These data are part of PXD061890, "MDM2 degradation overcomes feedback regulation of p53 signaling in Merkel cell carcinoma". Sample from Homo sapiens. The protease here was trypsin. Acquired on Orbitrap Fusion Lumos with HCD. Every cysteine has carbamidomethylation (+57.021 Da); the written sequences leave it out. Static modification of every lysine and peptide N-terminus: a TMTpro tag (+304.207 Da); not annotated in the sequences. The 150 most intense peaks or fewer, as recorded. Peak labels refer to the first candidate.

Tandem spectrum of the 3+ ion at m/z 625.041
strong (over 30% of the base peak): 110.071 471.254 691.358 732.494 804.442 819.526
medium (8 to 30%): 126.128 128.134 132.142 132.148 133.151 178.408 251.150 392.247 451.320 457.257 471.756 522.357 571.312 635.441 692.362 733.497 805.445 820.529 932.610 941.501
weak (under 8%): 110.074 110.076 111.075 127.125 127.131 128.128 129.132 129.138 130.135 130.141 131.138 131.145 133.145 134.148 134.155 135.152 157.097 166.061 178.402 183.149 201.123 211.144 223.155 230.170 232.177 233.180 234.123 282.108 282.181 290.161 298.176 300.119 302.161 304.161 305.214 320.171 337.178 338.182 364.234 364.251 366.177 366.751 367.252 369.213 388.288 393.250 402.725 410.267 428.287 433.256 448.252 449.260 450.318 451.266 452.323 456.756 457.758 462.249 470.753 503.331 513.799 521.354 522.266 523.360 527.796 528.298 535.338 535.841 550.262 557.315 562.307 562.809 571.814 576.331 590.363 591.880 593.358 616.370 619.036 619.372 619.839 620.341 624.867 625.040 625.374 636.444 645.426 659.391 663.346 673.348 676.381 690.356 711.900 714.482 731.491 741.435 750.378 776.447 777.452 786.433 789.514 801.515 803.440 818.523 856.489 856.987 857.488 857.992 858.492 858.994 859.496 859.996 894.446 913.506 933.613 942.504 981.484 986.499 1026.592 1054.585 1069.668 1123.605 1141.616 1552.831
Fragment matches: 110.071 imm. H | 111.075 imm. H 13C | 126.128 reporter ion | 127.125 reporter ion | 127.131 reporter ion | 128.128 reporter ion | 128.134 reporter ion | 129.132 reporter ion | 129.138 reporter ion | 130.135 reporter ion | 130.141 reporter ion | 131.138 reporter ion | 131.145 reporter ion | 132.142 reporter ion | 132.148 reporter ion | 133.145 reporter ion | 133.151 reporter ion | 134.148 reporter ion | 134.155 reporter ion | 135.152 reporter ion | 183.149 internal PL-CO | 201.123 internal IS | 211.144 internal PL | 223.155 internal LH-CO | 251.150 internal LH | 282.108 internal PSD-H2O | 282.181 internal PLA | 298.176 internal ISP | 300.119 internal PSD | 305.214 intact tag | 320.171 internal HIS-H2O | 338.182 internal HIS | 364.234 internal LHI | 364.251 a1 | 366.177 internal DLH | 366.751 y4++ | 367.252 y4++ 13C | 369.213 internal SPLA | 392.247 b1 | 393.250 b1 13C | 410.267 y5++ | 451.266 internal LHIS | 451.320 y1 | 452.323 y1 13C | 462.249 b6-H2O++ | 471.254 b6++ | 471.756 b6++ 13C | 522.357 y2 | 523.360 y2 13C | 527.796 b7++ | 528.298 b7++ 13C | 535.338 y7++ | 535.841 y7++ 13C | 550.262 internal PSDLH | 562.307 b8-H2O++ | 562.809 b8-H2O++ 13C | 571.312 b8++ | 571.814 b8++ 13C | 576.331 b3 | 591.880 y8++ | 619.036 prec-H2O+++ | 619.372 prec-H2O+++ 13C | 619.839 b9++ | 620.341 b9++ 13C | 625.040 prec+++ | 625.374 prec+++ 13C | 635.441 y3 | 636.444 y3 13C | 663.346 internal PSDLHI | 673.348 b4-H2O | 676.381 b10++ | 691.358 b4 | 692.362 b4 13C | 711.900 b11++ | 714.482 y4-H2O | 732.494 y4 | 733.497 y4 13C | 741.435 y11++ | 776.447 a5 | 777.452 a5 13C | 786.433 b5-H2O | 801.515 y5-H2O | 804.442 b5 | 805.445 b5 13C | 819.526 y5 | 820.529 y5 13C | 913.506 a6 | 932.610 y6 | 933.613 y6 13C | 941.501 b6 | 942.504 b6 13C | 1026.592 a7 | 1054.585 b7 | 1069.668 y7 | 1123.605 b8-H2O | 1141.616 b8
Candidate: SPSDLHISPLAK (prob. 0.99)
Molecular formula: C72[13C]14H143N17[15N]4O24
Calculated mass: 1872.0966 Da
Intensity explained: 89%
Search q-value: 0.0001
Protein match: Protein Wiz (WIZ, O95785)
Protein positions: 1127-1138
Protein's organism: Homo sapiens